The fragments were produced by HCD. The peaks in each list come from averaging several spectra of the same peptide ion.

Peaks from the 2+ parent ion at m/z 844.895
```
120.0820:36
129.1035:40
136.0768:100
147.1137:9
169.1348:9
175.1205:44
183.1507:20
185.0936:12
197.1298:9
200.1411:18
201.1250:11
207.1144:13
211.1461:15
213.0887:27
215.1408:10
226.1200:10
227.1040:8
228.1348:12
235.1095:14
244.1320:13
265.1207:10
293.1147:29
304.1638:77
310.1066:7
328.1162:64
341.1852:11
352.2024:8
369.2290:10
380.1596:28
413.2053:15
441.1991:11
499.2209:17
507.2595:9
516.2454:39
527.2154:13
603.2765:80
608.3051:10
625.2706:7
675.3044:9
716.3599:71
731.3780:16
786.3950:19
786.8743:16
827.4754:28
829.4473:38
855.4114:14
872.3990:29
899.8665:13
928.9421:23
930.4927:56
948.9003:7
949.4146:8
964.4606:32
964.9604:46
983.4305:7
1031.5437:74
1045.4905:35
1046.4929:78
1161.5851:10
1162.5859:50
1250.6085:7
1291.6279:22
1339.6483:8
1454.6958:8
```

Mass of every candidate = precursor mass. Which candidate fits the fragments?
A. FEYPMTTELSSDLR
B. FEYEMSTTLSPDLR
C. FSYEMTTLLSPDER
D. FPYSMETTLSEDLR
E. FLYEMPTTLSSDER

Answer: C (FSYEMTTLLSPDER). b and y ions that find a matching peak: 1 for A, 1 for B, 13 for C, 1 for D and 3 for E.

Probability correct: 99%
Interpreted peaks: 120.0820 = imm. F; 136.0768 = imm. Y; 175.1205 = y1; 185.0936 = int SP; 197.1298 = int TL-18; 201.1250 = int LS; 207.1144 = a2; 213.0887 = int PD; 215.1408 = int TL; 235.1095 = b2; 265.1207 = int YE-28; 293.1147 = int YE; 304.1638 = y2; 380.1596 = b3-18; 413.2053 = int LSPD; 499.2209 = y4-17; 516.2454 = y4; 527.2154 = b4; 603.2765 = y5; 716.3599 = y6; 829.4473 = y7; 930.4927 = y8; 1031.5437 = y9; 1162.5859 = y10; 1291.6279 = y11; 1454.6958 = y12